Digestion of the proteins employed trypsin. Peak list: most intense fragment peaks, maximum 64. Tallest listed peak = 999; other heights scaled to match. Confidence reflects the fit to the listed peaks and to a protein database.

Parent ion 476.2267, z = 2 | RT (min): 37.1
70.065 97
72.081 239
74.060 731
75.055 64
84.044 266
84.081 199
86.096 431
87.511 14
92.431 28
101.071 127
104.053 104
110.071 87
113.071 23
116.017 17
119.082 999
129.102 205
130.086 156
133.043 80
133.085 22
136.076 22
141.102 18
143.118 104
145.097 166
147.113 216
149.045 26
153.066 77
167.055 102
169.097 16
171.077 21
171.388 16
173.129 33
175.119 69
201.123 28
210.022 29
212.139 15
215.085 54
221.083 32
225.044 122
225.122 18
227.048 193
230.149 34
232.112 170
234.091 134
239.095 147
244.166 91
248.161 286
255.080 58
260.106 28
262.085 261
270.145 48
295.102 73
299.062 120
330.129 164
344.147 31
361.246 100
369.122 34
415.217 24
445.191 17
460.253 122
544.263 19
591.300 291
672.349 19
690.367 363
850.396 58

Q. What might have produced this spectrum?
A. TC(cam)VDDLTK
Posterior probability: 99%

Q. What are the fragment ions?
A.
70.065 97 unassigned
72.081 239 immonium V
74.060 731 a1
75.055 64 unassigned
84.044 266 unassigned
84.081 199 immonium K-NH3
86.096 431 immonium L/I
87.511 14 unassigned
92.431 28 unassigned
101.071 127 unassigned
104.053 104 unassigned
110.071 87 unassigned
113.071 23 unassigned
116.017 17 unassigned
119.082 999 unassigned
129.102 205 y1-H2O
130.086 156 y1-NH3
133.043 80 immonium C(cam)
133.085 22 unassigned
136.076 22 unassigned
141.102 18 unassigned
143.118 104 unassigned
145.097 166 unassigned
147.113 216 y1
149.045 26 unassigned
153.066 77 unassigned
167.055 102 unassigned
169.097 16 unassigned
171.077 21 unassigned
171.388 16 unassigned
173.129 33 unassigned
175.119 69 unassigned
201.123 28 unassigned
210.022 29 unassigned
212.139 15 unassigned
215.085 54 unassigned
221.083 32 unassigned
225.044 122 unassigned
225.122 18 unassigned
227.048 193 unassigned
230.149 34 y2-H2O
232.112 170 int(C(cam)V-CO)
234.091 134 a2
239.095 147 unassigned
244.166 91 unassigned
248.161 286 y2
255.080 58 unassigned
260.106 28 int(C(cam)V)
262.085 261 b2
270.145 48 unassigned
295.102 73 unassigned
299.062 120 unassigned
330.129 164 int(VDD)
344.147 31 int(DDL)
361.246 100 y3
369.122 34 unassigned
415.217 24 unassigned
445.191 17 int(DDLT)
460.253 122 unassigned
544.263 19 unassigned
591.300 291 y5
672.349 19 y6-H2O
690.367 363 y6
850.396 58 y7

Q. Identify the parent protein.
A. Methyl-accepting chemotaxis protein TlpC (tlpC, A0AAE7PHC7, Helicobacter pylori), residues 498 to 505.

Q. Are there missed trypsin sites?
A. Count: 0.

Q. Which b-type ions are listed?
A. b2.

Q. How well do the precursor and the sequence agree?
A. Error in ppm: +1.0 (calculated m/z 476.2262).